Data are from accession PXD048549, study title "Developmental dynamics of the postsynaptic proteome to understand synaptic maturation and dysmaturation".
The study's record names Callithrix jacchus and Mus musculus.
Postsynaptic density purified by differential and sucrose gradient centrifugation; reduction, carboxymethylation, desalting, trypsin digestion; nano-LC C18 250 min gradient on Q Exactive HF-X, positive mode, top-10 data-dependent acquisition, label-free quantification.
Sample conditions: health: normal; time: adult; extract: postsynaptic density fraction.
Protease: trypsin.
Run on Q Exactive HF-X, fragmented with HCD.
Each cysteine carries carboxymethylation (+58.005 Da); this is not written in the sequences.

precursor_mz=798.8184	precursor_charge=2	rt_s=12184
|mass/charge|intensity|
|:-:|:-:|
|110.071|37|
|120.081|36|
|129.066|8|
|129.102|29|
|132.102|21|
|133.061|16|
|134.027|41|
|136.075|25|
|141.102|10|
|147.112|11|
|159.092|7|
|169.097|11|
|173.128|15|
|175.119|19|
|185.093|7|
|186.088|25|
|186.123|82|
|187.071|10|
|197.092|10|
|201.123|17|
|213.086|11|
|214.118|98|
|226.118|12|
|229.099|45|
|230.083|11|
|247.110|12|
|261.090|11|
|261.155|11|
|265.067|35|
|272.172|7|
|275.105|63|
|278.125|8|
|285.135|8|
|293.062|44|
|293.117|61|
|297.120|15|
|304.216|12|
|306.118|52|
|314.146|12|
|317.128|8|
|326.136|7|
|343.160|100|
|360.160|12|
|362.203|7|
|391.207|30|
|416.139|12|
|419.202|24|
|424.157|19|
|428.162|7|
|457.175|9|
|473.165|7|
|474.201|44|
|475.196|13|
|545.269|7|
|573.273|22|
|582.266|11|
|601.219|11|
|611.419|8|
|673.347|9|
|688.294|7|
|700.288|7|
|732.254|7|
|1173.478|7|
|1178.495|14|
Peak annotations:
132.102	y1
293.117	y2
424.157	y3
214.118	b2
343.160	b3
474.201	b4
573.273	b5
688.294	b6
1173.478	b11
275.105	y2-18
197.092	b2-17
326.136	b3-17
457.175	b4-17
186.123	a2
314.146	internal-QGQ
317.128	internal-GQM
360.160	internal-VEM
416.139	internal-DGDQ
Candidate peptides:
* NVEMVDGDQGQMCI (very high, 99%)
Modified residues: only the fixed ones | Molecular formula: C62H101N17O26S3 | Calculated monoisotopic mass: 1595.6266 Da | Precursor mass error: -2.7 ppm | Bond coverage: 8 of 13 | Protein match: hexokinase (HK1, F7A7M9) | Position in protein: 696-709 | Taxon: Callithrix jacchus | Specificity: one end was not made by the enzyme | Order not fixed by the main ion series: N1-V2, G7-Q11